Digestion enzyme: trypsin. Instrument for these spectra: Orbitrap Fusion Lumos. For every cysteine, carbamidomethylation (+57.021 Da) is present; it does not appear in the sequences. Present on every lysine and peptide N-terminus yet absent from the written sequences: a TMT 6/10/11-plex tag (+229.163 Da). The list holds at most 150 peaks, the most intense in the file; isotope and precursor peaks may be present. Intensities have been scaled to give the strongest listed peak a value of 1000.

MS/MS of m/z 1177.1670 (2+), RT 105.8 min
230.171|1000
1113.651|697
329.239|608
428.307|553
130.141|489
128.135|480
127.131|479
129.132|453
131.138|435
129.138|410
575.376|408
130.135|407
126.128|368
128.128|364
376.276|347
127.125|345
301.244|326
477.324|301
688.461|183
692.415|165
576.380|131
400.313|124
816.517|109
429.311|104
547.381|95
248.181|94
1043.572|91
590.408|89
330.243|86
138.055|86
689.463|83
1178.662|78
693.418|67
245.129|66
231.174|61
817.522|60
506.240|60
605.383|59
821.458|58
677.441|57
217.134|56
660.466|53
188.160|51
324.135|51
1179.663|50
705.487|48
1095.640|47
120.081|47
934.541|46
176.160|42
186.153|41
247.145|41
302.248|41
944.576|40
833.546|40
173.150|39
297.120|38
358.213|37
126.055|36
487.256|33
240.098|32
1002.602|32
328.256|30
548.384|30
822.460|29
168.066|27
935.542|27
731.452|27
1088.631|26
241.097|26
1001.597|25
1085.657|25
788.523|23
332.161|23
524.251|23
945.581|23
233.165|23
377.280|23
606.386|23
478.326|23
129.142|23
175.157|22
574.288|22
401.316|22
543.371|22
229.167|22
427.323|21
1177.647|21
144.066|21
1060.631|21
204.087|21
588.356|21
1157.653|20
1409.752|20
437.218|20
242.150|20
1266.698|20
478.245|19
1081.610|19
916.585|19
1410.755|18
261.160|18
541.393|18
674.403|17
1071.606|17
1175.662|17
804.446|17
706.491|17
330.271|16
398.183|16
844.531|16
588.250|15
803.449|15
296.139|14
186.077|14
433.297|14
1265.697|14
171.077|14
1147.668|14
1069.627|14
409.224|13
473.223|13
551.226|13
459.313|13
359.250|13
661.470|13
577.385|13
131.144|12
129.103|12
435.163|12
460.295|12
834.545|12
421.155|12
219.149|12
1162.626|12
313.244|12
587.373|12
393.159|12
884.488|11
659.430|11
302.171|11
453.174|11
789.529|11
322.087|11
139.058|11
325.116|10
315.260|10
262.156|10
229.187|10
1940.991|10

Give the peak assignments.
120.081 F immonium
126.128 reporter ion
127.125 reporter ion
127.131 reporter ion
128.128 reporter ion
128.135 reporter ion
129.132 reporter ion
129.138 reporter ion
129.142 reporter ion
130.135 reporter ion
130.141 reporter ion
131.138 reporter ion
131.144 reporter ion
217.134 internal PF-CO
219.149 internal VF-CO
230.171 tag ion
231.174 tag ion isotope
233.165 internal FL-CO
242.150 internal LQ
245.129 internal PF
247.145 internal VF
261.160 internal FL
301.244 a(1)
302.248 a(1) isotope
329.239 b(1)
330.243 b(1) isotope
332.161 internal SPF
358.213 internal PFL
359.250 y(1)-NH3
376.276 y(1)
377.280 y(1) isotope
400.313 a(2)
401.316 a(2) isotope
428.307 b(2)
429.311 b(2) isotope
459.313 y(2)-H2O
460.295 y(2)-NH3
477.324 y(2)
478.326 y(2) isotope
487.256 internal PFLE
547.381 a(3)
548.384 a(3) isotope
574.288 internal PFLES
575.376 b(3)
576.380 b(3) isotope
577.385 b(3) 2nd isotope
587.373 y(3)-H2O
588.356 y(3)-NH3
605.383 y(3)
606.386 y(3) isotope
660.466 a(4)
661.470 a(4) isotope
674.403 y(4)-H2O
688.461 b(4)
689.463 b(4) isotope
692.415 y(4)
693.418 y(4) isotope
788.523 a(5)
789.529 a(5) isotope
803.449 y(5)-H2O
816.517 b(5)
817.522 b(5) isotope
821.458 y(5)
822.460 y(5) isotope
916.585 a(6)
934.541 y(6)
935.542 y(6) isotope
944.576 b(6)
945.581 b(6) isotope
1001.597 b(7)
1060.631 a(8)
1071.606 b(8)-NH3
1081.610 y(7)
1088.631 b(8)
1157.653 b(9)-H2O
1265.697 y(9)
1266.698 y(9) isotope
1409.752 y(11)
1410.755 y(11) isotope

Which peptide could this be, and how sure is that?
VVFLQQGSSPFLESQTK
How sure: 99%
Other contenders: nothing close

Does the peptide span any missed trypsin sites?
No.

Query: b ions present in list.
b1, b2, b3, b4, b5, b6, b7 and b8.

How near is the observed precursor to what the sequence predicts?
Calculation gives m/z 1177.1620, hence an error of +4.2 ppm.

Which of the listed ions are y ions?
y1, y2, y3, y4, y5, y6, y7, y9 and y11.